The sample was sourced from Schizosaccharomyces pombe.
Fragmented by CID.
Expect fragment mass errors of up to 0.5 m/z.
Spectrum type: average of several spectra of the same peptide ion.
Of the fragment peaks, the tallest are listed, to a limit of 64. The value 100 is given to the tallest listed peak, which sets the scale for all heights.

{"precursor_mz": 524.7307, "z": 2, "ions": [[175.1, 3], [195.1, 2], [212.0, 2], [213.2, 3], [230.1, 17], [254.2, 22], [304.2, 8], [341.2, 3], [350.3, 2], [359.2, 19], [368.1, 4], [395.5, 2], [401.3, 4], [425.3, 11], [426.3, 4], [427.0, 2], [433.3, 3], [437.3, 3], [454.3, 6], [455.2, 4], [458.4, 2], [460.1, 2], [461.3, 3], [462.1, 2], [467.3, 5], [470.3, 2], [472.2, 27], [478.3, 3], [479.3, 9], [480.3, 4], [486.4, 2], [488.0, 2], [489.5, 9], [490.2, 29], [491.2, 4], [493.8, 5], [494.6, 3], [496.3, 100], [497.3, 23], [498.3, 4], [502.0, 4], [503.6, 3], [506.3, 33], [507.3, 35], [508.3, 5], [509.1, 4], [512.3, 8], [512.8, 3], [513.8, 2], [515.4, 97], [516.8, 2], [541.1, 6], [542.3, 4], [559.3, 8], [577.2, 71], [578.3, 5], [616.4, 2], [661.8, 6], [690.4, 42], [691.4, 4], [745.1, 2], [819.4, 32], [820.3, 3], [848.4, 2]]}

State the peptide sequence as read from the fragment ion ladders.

Charge 2+ and m/z 524.7307 put the neutral mass of the precursor at 1047.447 Da.

y ladder from the C-terminus, baseline water + proton = 19.018:
y1 175.1: +156.1 = R
y2 304.2: +129.1 = E
y3 433.3: +129.1 = E
y4 490.2: +56.9 = G
y5 577.2: +87.0 = S
y6 690.4: +113.2 = L/I
y7 819.4: +129.0 = E
Taking the last y ion from MH+ leaves 229.1 = a gap that fits D + N, or K/Q + T (order open)

b ions: N-terminus first, starting mass one proton (1.007):
b2 230.1: +229.1 = a gap that fits D + N, or K/Q + T (order open)
b3 359.2: +129.1 = E
b4 472.2: +113.0 = L/I
b6 616.4: +144.2 = a gap that fits G + S (order open)
Difference between MH+ less water and the last b ion: 414.0 = a gap of unknown composition

So far the sequence reads [229.1]ELSGEER, with masses in place of the unread parts. L is written for L/I.

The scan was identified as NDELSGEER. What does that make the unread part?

ND weighs 229.070, for the gap of 229.1.
Its calculated mass is 1047.447 Da, and the precursor gives 1047.447.

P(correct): 0.99
Fragment matches:
- y(1), 175.1
- y(2), 304.2
- y(3), 433.3
- y(4), 490.2
- y(5), 577.2
- y(6), 690.4
- y(7), 819.4
- b(2), 230.1
- b(3), 359.2
- b(4), 472.2
- b(6), 616.4
- b(2)-17, 213.2
- b(3)-18, 341.2
- b(4)-18, 454.3
- precursor-18^2+, 515.4
- y(4) iso1, 491.2
- y(5) iso1, 578.3
- y(6) iso1, 691.4
- y(7) iso1, 820.3